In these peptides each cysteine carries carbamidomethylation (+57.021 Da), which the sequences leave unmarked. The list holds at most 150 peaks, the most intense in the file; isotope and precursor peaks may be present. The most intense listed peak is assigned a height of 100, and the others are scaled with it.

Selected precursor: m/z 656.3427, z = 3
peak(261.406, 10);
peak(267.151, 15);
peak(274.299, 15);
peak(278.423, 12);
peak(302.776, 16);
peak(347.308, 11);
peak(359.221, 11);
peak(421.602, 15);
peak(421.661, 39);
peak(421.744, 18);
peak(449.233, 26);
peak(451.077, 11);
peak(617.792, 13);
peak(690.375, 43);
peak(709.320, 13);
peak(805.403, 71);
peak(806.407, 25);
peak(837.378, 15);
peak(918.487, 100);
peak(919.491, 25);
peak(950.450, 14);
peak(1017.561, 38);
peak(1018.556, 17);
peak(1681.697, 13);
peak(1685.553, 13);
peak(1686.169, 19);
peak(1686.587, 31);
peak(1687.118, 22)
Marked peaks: 449.233: y5 | 690.375: y7 +LQ | 805.403: y8 +D | 918.487: y9 +L | 1017.561: y10 +V | 709.320: b6 | 837.378: b7 +Q | 950.450: b8 +L | 267.151: a2 | 806.407: y8 iso1 | 919.491: y9 iso1 | 1018.556: y10 iso1
Ranked matches:
1. FFDDLAQLVLDLQSGSAK - very likely
Mods: none; Chemical formula: C89H139N21O29; Precursor mass error: +0.8 ppm; Bond coverage: 7 of 17; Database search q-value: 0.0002; Taxon: Drosophila melanogaster; Observed mass: 1966.006 Da

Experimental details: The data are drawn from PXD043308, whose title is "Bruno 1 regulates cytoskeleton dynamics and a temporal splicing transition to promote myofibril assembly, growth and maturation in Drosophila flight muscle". Taxon: Drosophila melanogaster. Experimental condition: material: flight muscle. Proteins were subjected to digestion with trypsin. These are HCD spectra acquired on Q Exactive HF.